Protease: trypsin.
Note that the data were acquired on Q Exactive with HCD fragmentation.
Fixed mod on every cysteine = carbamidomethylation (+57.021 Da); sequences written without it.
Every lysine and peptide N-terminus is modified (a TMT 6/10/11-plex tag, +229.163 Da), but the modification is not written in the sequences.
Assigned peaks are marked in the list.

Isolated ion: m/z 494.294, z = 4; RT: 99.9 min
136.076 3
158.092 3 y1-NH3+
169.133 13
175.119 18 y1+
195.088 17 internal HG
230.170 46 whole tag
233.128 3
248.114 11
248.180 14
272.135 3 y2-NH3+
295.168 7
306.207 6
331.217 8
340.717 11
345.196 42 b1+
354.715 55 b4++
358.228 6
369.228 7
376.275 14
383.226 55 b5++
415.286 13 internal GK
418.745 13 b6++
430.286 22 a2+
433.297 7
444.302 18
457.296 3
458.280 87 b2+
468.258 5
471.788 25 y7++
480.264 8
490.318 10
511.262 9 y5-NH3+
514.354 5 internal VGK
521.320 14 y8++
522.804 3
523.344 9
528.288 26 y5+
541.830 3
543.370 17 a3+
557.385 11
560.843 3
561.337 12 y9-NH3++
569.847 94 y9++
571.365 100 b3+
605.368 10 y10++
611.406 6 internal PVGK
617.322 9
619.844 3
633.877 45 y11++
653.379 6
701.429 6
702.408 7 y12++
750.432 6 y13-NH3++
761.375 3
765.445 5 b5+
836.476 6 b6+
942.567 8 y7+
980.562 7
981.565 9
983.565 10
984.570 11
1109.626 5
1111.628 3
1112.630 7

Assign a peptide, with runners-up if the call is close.
DLIHGAPVGKPAANR
ID confidence: highly likely, 90%
Other contenders: none in contention

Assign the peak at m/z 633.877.
The ion y11++ accounts for m/z 633.877: the last 11 residues (GAPVGKPAANR), charge 2+.